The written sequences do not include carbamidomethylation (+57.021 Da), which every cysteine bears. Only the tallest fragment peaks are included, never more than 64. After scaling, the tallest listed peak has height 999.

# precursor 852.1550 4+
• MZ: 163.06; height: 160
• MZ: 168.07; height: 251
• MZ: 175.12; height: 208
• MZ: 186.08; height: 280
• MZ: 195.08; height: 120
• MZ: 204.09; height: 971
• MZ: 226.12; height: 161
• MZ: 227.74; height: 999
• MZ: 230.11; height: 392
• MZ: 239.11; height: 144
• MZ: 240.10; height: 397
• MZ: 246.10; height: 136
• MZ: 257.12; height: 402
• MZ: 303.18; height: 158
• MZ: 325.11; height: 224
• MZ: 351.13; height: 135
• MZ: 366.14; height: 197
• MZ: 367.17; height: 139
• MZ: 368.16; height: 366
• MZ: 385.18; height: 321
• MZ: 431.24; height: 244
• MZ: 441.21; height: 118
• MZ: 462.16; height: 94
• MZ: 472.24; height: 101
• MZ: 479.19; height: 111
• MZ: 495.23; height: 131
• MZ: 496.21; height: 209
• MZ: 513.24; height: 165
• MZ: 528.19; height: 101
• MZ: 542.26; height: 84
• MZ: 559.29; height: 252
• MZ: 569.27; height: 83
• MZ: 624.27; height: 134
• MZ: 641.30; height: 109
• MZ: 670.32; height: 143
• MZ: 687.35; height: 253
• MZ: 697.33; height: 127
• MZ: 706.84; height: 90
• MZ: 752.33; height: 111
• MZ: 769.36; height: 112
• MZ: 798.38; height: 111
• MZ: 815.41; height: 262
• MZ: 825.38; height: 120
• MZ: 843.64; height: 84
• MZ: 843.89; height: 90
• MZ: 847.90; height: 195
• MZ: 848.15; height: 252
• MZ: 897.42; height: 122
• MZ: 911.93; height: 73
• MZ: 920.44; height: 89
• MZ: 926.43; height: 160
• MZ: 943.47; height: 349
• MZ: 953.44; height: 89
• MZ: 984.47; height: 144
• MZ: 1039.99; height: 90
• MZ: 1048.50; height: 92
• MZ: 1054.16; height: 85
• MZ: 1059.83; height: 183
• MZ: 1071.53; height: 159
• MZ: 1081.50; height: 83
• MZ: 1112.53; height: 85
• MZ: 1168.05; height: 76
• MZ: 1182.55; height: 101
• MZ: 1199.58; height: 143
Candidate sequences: {"KTQPQSQQQQQQQQQQQQQQQQQQQQR": 0.90}
Elemental formula: C134H221N53O52
Calculated monoisotopic mass: 3404.6278 Da
Precursor mass error: -10.8 ppm
Bonds covered: 15 of 26
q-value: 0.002
Labelled peaks:
- 943.47: y7
- 385.18: int QQQ
- 815.41: y6
- 687.35: y5
- 559.29: y4
- 431.24: y3
- 175.12: y1
- 513.24: int QQQQ
- 926.43: y7-NH3
- 1071.53: y8
- 303.18: y2
- 984.47: y15++
- 670.32: y5-NH3
- 1199.58: y9
- 697.33: int PQSQQQ
- 441.21: int QPQS
- 798.38: y6-NH3
- 472.24: y7++
- 1182.55: y9-NH3
- 1048.50: y16++
- 1039.99: b17++
- 920.44: y14++
- 1112.53: y17++
- 542.26: y4-NH3
- 569.27: int PQSQQ
- 1168.05: b19++
- 911.93: b15++

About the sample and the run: The enzyme used for digestion was trypsin. Tandem mass spectra were obtained by HCD.